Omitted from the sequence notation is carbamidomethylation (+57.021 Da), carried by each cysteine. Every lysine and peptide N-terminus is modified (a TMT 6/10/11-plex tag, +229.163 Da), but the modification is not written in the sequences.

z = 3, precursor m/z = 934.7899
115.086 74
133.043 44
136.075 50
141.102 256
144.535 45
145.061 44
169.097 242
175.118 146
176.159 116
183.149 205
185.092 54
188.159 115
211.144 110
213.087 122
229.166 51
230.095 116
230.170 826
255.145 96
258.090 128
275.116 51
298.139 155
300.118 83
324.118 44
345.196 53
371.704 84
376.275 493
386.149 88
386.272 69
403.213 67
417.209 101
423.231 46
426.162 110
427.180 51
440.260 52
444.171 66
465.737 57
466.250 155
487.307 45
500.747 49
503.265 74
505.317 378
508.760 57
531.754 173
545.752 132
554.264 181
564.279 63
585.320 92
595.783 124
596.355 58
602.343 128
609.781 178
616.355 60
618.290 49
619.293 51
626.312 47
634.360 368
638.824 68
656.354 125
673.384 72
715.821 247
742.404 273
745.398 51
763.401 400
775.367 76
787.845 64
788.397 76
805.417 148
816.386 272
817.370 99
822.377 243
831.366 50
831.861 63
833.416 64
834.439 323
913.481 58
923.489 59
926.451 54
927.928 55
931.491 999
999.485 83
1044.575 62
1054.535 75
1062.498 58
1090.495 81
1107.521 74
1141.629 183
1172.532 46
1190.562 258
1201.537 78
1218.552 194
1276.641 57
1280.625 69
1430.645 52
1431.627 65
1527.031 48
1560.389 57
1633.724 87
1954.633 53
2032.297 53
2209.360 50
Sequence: RSEACPCQPDSGSPLPAEEEK 0.99
Mods: only the fixed ones | Precursor mass error: +4.0 ppm | Matched intensity: 69% | Bonds covered: 17 of 20 | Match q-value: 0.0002 | Neutral mass: 2801.348 Da | Order not fixed by the main ion series: S2-E3, P9-D10, S11-G12
Ion assignments: 376.275 (y1), 505.317 (y2), 634.360 (y3), 763.401 (y4), 834.439 (y5), 931.491 (y6), 466.250 (y6^2), 1044.575 (y7), 1141.629 (y8), 386.272 (b1), 602.343 (b3), 673.384 (b4), 833.416 (b5), 417.209 (b5^2), 465.737 (b6^2), 1090.495 (b7), 545.752 (b7^2), 1218.552 (b8), 609.781 (b8^2), 1430.645 (b10), 715.821 (b10^2), 787.845 (b12^2), 831.366 (b13^2), 487.307 (y2-H2O), 616.355 (y3-H2O), 745.398 (y4-H2O), 913.481 (y6-H2O), 585.320 (b3-NH3), 656.354 (b4-NH3), 816.386 (b5-NH3), 1201.537 (b8-NH3), 805.417 (a5), 1062.498 (a7), 1190.562 (a8), 141.102 (PA-CO internal), 145.061 (SG internal), 169.097 (PA internal), 183.149 (PL-CO internal), 185.092 (SP internal), 211.144 (PL internal), 213.087 (PD internal), 230.095 (CP-CO internal), 258.090 (CP internal), 298.139 (PAE internal), 300.118 (PDS internal), 386.149 (PCQ internal), 427.180 (PAEE internal), 444.171 (PDSGS internal), 133.043 (imm. C(cam)), 230.170 (tag ion), 831.861 (b13^2 M+1)

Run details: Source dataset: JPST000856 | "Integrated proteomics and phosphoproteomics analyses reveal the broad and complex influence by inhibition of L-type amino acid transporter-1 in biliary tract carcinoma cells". Species sampled: Homo sapiens. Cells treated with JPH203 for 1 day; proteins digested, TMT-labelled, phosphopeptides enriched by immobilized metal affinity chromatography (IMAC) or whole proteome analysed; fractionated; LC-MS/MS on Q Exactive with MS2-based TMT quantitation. Recorded for this sample: strain: KKU-213; material: biliary tract cancer cells; extract: whole proteome. Enzymatic digestion was performed using trypsin. Data were collected on Q Exactive.